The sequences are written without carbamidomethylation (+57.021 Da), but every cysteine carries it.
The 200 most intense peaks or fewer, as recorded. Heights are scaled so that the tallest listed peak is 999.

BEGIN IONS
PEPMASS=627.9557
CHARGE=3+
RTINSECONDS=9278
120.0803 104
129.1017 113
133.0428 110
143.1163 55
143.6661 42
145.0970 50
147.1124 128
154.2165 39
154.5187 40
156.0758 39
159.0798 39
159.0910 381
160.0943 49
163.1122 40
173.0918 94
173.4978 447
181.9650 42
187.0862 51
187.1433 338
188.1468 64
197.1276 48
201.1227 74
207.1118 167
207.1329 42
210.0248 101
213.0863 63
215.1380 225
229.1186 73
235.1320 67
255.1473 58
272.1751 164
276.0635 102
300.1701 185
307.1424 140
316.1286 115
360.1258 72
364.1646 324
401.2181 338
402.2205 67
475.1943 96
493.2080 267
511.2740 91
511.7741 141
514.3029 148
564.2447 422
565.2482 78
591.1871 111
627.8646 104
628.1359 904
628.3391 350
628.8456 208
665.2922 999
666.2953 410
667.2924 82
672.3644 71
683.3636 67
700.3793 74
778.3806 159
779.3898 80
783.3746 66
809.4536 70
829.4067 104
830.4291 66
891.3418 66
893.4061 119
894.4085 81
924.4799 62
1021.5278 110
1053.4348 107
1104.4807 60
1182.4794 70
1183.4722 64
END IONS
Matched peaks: y1 = 147.1124, y2 = 307.1424, y3 = 364.1646, y4 = 493.2080, y5 = 564.2447, y6 = 665.2922, y7 = 778.3806, y8 = 893.4061, y9 = 1053.4348, y10 = 1182.4794, b2 = 215.1380, b3 = 401.2181, b4 = 514.3029, b5 = 700.3793, b8 = 1104.4807, y1-H2O = 129.1017, y4-H2O = 475.1943, b2-H2O = 197.1276, a2 = 187.1433, int. TA-CO = 145.0970, int. TA = 173.0918, int. DI-CO = 201.1227, int. DI = 229.1186, int. LW-CO = 272.1751, int. CD = 276.0635, int. LW = 300.1701, int. WE = 316.1286, int. WECD = 591.1871, imm C(cam) = 133.0428, imm W = 159.0910, imm W iso1 = 160.0943, a2 iso1 = 188.1468, b3 iso1 = 402.2205, y5 iso1 = 565.2482, y6 iso1 = 666.2953, y6 iso2 = 667.2924, y7 iso1 = 779.3898, y8 iso1 = 894.4085
Call: TLWLWECDITAEGCK [confident]
Molecular formula: C83H124N20O26S2
Precursor mass error: +0.8 ppm
Explained intensity: 62%
Cleavages seen: 13 of 14
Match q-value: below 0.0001
Organism: Mus musculus
Measured neutral mass: 1880.845 Da
Residues whose order the peaks leave open: T1-L2

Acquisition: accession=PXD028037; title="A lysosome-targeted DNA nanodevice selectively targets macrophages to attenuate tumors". The sample was prepared from Mus musculus. Protein cleavage by trypsin. Fragmentation by HCD; spectra measured on Orbitrap Fusion Lumos.